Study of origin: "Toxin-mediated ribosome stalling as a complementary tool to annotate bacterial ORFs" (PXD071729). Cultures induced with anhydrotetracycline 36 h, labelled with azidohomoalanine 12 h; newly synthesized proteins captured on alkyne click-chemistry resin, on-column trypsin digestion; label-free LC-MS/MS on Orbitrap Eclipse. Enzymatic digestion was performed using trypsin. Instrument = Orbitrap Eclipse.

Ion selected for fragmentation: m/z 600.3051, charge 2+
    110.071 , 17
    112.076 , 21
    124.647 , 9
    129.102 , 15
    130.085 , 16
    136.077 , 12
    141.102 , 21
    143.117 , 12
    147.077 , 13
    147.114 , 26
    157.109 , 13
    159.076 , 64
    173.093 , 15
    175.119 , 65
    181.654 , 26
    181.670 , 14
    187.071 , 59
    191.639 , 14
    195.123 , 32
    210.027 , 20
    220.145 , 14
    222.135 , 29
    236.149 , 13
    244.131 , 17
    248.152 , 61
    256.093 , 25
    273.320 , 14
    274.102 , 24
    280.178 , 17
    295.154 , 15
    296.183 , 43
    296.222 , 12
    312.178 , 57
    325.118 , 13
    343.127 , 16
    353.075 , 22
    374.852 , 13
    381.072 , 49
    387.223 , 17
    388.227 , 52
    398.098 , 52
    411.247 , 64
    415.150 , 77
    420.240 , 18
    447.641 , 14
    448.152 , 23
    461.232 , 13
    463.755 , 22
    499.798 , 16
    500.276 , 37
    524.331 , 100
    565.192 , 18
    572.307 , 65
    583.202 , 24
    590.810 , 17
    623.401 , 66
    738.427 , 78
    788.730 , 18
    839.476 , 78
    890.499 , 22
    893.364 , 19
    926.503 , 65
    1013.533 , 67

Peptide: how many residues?
Residue count: 11.

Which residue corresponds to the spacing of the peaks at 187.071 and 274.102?
The spacing of 87.031 matches serine (S), whose residue mass is 87.032.

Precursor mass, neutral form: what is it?
It is 1198.596 Da, since (m/z − 1.00728) × 2 gives that value.

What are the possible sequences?
DASSTDVIVHR
Estimated confidence: high
Close rivals: -

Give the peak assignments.
ion	m/z
y4	524.331
y7	839.476
y6	738.427
y9	1013.533
y5	623.401
y8	926.503
y1	175.119
a2	159.076
y3	411.247
b2	187.071
y2	312.178
b3-H2O	256.093
b3	274.102
y8^2	463.755
y7^2	420.240
imm(H)	110.071
b4-H2O	343.127
y2-NH3	295.154
y1-H2O	157.109

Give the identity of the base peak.
The annotation at m/z 524.331 is y4, which stands for the last 4 residues (IVHR), charge 1+.

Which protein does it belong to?
Dioxygenase (Rv0913c, I6Y551), residues 134 to 144.

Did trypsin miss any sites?
None were missed.